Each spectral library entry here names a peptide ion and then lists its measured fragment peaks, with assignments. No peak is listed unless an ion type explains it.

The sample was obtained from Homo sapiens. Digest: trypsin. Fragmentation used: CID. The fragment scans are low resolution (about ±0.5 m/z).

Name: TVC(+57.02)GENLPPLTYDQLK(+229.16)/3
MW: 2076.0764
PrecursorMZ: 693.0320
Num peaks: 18
376.3 71 y1
377.4 13 y1 13C
471.3 6 y2-H2O
489.4 34 y2
490.4 9 y2 13C
499.0 19 y6^2
603.6 46 y8^2
617.4 12 y3
652.3 100 y9^2
661.3 6 b6
732.3 15 y4
733.4 6 y4 13C
756.3 26 b7-H2O
774.2 61 b7
775.2 34 b7 13C
795.4 16 b14^2
1081.5 9 b10
1082.6 7 b10 13C
Confidence: near certain

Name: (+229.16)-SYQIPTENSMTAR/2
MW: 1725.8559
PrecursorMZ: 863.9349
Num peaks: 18
317.2 5 b1
480.3 12 b2
580.4 11 a3
608.2 64 b3
609.2 10 b3 13C
679.3 16 y6
693.5 16 a4
721.3 63 b4
722.5 12 b4 13C
855.3 46 parent-H2O^2
989.5 7 y9-NH3
1006.5 100 y9
1007.5 20 y9 13C
1048.5 11 b7
1119.5 16 y10
1120.5 6 y10 13C
1247.6 8 y11
1410.7 9 y12
Confidence: near certain